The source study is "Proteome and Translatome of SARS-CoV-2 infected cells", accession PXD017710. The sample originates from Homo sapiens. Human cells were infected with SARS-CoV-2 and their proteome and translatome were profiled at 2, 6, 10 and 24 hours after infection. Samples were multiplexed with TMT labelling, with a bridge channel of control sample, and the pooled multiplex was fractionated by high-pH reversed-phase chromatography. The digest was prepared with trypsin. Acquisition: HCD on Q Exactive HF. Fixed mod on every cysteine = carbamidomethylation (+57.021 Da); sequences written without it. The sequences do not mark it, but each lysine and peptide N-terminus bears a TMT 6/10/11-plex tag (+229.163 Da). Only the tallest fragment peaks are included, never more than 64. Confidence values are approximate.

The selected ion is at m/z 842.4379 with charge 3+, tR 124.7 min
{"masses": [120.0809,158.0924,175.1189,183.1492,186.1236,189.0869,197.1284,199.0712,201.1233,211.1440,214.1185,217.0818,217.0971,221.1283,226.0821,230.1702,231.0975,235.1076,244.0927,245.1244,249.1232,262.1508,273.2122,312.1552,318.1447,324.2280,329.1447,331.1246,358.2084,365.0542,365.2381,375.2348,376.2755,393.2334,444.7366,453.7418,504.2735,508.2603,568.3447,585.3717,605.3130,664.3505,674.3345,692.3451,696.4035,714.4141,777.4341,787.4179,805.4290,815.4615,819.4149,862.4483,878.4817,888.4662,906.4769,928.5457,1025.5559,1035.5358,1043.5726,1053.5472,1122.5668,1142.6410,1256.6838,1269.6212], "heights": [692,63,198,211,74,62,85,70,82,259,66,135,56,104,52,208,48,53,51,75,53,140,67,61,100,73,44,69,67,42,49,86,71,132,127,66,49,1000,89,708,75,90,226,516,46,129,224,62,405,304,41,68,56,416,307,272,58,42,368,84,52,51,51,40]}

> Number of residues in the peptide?
A total of 20 residues.

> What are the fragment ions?
175.12 = y1, 262.15 = y2, 375.23 = y3, 585.37 = y5, 714.41 = y6, 815.46 = y7, 928.55 = y8, 1043.57 = y9, 1142.64 = y10, 1256.68 = y11, 393.23 = b1, 508.26 = b2, 605.31 = b3, 692.35 = b4, 805.43 = b5, 906.48 = b6, 1053.55 = b7, 1269.62 = b9, 158.09 = y1-NH3, 245.12 = y2-NH3, 358.21 = y3-NH3, 568.34 = y5-NH3, 696.40 = y6-H2O, 1025.56 = y9-H2O, 674.33 = b4-H2O, 787.42 = b5-H2O, 888.47 = b6-H2O, 1035.54 = b7-H2O, 1122.57 = b8-H2O, 365.24 = a1, 664.35 = a4, 777.43 = a5, 878.48 = a6, 183.15 = internal PI-CO, 186.12 = internal NV-CO, 189.09 = internal SE-CO, 199.07 = internal SE-H2O, 201.12 = internal SL, 211.14 = internal PI, 214.12 = internal NV, 217.08 = internal SE, 217.10 = internal FS-H2O, 221.13 = internal TF-CO, 226.08 = internal EN-H2O, 231.10 = internal TE, 235.11 = internal FS, 244.09 = internal EN, 249.12 = internal TF, 324.23 = internal PII, 329.14 = internal NVD, 331.12 = internal SEN, 120.08 = imm F, 230.17 = tag ion

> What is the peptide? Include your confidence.
YDPSLTFSENVDLTEPIISR
Estimated confidence: 99%

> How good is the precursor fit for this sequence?
Using the theoretical m/z of 842.4373, one obtains an error of +0.7 ppm.

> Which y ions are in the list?
y1, y2, y3, y5, y6, y7, y8, y9, y10 and y11.